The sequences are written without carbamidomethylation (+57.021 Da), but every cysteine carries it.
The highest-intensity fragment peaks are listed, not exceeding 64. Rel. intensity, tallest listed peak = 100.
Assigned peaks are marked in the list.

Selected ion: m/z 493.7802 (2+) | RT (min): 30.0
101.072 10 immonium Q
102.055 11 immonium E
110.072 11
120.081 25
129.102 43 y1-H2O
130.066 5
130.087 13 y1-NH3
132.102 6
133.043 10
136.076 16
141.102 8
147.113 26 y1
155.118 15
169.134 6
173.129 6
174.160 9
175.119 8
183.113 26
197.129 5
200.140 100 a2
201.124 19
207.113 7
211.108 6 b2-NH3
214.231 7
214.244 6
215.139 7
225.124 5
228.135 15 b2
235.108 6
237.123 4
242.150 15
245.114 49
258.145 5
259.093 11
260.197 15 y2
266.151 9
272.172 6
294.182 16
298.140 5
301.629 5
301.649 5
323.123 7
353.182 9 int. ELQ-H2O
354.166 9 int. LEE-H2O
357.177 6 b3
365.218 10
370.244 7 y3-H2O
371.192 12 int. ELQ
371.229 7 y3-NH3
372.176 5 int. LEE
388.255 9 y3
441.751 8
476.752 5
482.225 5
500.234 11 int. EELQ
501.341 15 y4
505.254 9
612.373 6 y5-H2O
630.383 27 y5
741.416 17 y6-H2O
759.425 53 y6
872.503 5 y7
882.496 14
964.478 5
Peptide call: NLEELQLK (confidence 0.99)
PTMs: none
Molecular formula: C43H75N11O15
Explained intensity: 52%
Cleavages seen: 7 of 7
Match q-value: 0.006
Measured neutral mass: 985.546 Da
Order taken from the database: none

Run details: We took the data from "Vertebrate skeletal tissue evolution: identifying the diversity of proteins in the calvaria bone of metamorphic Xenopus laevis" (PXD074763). Organism(s): Xenopus laevis. Recorded for this sample: material: calvaria bone (frontoparietal); time: stage NF60 (metamorphic tadpole). Protease for the digest: trypsin. Spectra were acquired by HCD fragmentation; the instrument was Q Exactive HF-X.